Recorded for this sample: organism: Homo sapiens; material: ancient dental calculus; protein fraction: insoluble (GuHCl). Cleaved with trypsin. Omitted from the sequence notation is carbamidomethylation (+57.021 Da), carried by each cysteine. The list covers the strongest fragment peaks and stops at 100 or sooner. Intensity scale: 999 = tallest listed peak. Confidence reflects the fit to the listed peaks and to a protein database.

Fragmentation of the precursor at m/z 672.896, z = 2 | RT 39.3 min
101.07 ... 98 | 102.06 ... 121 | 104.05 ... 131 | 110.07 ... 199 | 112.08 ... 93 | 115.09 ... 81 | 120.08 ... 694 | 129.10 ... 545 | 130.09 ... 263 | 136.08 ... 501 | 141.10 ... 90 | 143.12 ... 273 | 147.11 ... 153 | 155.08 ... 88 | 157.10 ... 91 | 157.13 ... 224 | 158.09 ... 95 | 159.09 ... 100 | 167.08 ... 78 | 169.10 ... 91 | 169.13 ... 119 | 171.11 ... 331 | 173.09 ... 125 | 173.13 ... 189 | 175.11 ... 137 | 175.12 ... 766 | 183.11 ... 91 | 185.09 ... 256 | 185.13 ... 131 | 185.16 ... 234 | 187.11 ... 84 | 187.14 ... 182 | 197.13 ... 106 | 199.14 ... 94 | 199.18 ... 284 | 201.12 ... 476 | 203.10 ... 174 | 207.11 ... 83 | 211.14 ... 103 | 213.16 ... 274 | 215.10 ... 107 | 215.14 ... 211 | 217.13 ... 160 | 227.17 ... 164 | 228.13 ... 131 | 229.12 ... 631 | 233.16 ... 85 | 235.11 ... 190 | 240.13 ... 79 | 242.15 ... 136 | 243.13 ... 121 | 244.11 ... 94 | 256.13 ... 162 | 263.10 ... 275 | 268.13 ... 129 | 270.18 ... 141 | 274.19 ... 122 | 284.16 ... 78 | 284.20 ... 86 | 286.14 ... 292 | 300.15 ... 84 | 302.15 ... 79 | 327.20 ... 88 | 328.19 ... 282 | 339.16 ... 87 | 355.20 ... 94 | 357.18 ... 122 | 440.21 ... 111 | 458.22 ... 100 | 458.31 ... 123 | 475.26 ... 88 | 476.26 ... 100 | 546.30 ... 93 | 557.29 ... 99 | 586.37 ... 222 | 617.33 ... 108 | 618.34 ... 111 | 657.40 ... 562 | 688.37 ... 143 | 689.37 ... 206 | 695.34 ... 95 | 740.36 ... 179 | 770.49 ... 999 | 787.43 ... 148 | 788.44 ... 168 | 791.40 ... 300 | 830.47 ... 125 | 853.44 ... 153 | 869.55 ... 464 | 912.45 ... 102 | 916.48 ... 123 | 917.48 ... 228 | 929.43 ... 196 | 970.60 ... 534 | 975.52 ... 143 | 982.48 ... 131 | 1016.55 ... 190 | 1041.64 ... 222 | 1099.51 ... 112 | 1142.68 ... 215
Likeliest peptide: TTTATVLAQALVR
Estimated confidence: 99%
Explained intensity: 29%
Backbone bonds with an ion: 10 of 12
Measured neutral mass: 1343.777 Da
Cleavage: one end was not made by the enzyme
Order not shown by the fragments: A10-L11
Labelled peaks: 101.07 = imm(Q), 158.09 = y1-NH3, 175.11 = a2, 175.12 = y1, 185.09 = b2-H2O, 203.10 = b2, 274.19 = y2, 284.20 = VLA internal, 286.14 = b3-H2O, 357.18 = b4-H2O, 458.22 = b5-H2O, 458.31 = y4, 557.29 = b6-H2O, 586.37 = y5, 657.40 = y6, 770.49 = y7, 869.55 = y8, 970.60 = y9, 1041.64 = y10, 1142.68 = y11